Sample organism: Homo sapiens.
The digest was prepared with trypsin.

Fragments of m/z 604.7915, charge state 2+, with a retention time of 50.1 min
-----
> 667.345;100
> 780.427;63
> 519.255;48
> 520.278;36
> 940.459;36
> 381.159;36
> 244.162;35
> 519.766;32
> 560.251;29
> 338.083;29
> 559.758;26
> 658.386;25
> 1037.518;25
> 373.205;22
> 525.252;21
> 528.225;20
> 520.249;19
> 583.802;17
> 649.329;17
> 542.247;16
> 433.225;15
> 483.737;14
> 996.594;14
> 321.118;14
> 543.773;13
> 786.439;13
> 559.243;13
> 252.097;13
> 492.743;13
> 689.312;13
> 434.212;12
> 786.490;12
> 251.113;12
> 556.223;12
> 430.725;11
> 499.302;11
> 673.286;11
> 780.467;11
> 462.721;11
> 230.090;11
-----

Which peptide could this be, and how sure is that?
[+57.0215]-NPC[+57.0215]IFFEPK
Confidence: strong, 85%

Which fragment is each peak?
m/z 244.162: y2
m/z 373.205: y3
m/z 520.278: y4
m/z 667.345: y5
m/z 780.427: y6
m/z 940.459: y7
m/z 1037.518: y8
m/z 519.255: y8++
m/z 542.247: b4
m/z 689.312: b5
m/z 649.329: y5-H2O
m/z 251.113: b2-H2O
m/z 252.097: b2-NH3

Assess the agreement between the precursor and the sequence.
Theory gives m/z 604.7921; the error is then -0.9 ppm.

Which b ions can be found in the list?
b4 and b5.

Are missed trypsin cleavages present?
Count: 0.

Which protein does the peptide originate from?
2-oxoisovalerate dehydrogenase subunit beta, mitochondrial (BCKDHB, P21953), residues 233 to 241.